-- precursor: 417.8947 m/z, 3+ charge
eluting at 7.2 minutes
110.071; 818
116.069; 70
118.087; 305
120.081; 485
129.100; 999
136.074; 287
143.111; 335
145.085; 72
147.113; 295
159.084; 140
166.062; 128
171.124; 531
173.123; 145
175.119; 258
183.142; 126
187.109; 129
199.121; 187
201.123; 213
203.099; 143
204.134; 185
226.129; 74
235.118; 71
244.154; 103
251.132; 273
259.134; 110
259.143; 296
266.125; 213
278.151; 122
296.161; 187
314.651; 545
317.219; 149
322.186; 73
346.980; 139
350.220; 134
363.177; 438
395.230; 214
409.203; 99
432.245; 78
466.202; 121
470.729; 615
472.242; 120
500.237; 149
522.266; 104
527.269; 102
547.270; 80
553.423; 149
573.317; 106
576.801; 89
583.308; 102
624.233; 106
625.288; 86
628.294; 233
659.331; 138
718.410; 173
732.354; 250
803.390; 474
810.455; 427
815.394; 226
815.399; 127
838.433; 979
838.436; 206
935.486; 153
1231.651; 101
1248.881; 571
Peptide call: VVIHAGQDDLGK
Est. probability: 0.99
Mods: none
Elemental formula: C54H90N16O18
Monoisotopic mass: 1250.6619 Da
Intensity explained: 24%
Cleavages seen: 10 of 11
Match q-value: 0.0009
Order not fixed by the main ion series: G6-Q7
Fragment matches:
110.071; 818 = immonium H
116.069; 70 = none
118.087; 305 = none
120.081; 485 = none
129.100; 999 = none
136.074; 287 = none
143.111; 335 = none
145.085; 72 = none
147.113; 295 = y1
159.084; 140 = none
166.062; 128 = none
171.124; 531 = none
173.123; 145 = none
175.119; 258 = none
183.142; 126 = none
187.109; 129 = y2-17
199.121; 187 = none
201.123; 213 = none
203.099; 143 = none
204.134; 185 = y2
226.129; 74 = none
235.118; 71 = none
244.154; 103 = none
251.132; 273 = none
259.134; 110 = none
259.143; 296 = none
266.125; 213 = HAG internal
278.151; 122 = none
296.161; 187 = none
314.651; 545 = none
317.219; 149 = y3
322.186; 73 = IHA internal
346.980; 139 = none
350.220; 134 = VIH internal
363.177; 438 = none
395.230; 214 = none
409.203; 99 = none
432.245; 78 = y4
466.202; 121 = none
470.729; 615 = y9^2
472.242; 120 = none
500.237; 149 = none
522.266; 104 = none
527.269; 102 = y10^2
547.270; 80 = y5
553.423; 149 = none
573.317; 106 = none
576.801; 89 = y11^2
583.308; 102 = none
624.233; 106 = none
625.288; 86 = none
628.294; 233 = none
659.331; 138 = none
718.410; 173 = none
732.354; 250 = y7
803.390; 474 = y8
810.455; 427 = none
815.394; 226 = none
815.399; 127 = none
838.433; 979 = none
838.436; 206 = none
935.486; 153 = none
1231.651; 101 = none
1248.881; 571 = none

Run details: Cleaved with trypsin.